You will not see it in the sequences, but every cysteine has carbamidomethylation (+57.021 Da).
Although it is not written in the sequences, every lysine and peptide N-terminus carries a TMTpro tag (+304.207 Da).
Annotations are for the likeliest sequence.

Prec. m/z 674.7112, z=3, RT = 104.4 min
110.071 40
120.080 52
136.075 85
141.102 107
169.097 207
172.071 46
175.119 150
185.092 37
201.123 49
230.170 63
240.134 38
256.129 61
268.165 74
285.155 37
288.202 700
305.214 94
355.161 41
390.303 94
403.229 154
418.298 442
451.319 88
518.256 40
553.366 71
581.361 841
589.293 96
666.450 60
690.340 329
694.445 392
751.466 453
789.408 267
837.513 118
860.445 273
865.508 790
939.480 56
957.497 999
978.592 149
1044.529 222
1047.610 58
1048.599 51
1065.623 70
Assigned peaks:
175.119	y1
288.202	y2
403.229	y3
518.256	y4
589.293	y5
690.340	y6
789.408	y7
860.445	y8
957.497	y9
1044.529	y10
418.298	b1
581.361	b2
694.445	b3
751.466	b4
865.508	b5
978.592	b6
1065.623	b7
939.480	y9-H2O
1047.610	b7-H2O
1048.599	b7-NH3
390.303	a1
553.366	a2
666.450	a3
837.513	a5
141.102	internal-PA-CO
169.097	internal-PA
172.071	internal-GN
185.092	internal-SP
201.123	internal-LS
256.129	internal-SPA
268.165	internal-PAV
285.155	internal-IGN
136.075	immonium Y
305.214	whole tag
Best candidate: LYIGNLSPAVTADDLR
Certainty: very high, 99%
PTMs: only the fixed ones
Formula: C84[13C]7H149N21[15N]2O28
Theoretical neutral mass: 2021.1118 Da
Error: -0.0 ppm
Share of listed intensity explained: 96%
From protein: Insulin-like growth factor 2 mRNA-binding protein 2 (Igf2bp2, Q5SF07)
Position in protein: 5-20
Stretches of unproven order: none

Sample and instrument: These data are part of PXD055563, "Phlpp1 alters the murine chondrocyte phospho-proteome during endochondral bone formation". The sample derives from Mus musculus. Experimental condition: material: chondrocytes; extract: total protein (unenriched); fraction: 12. The protein sample was treated with trypsin for digestion. Instrument of acquisition: Orbitrap Fusion Lumos.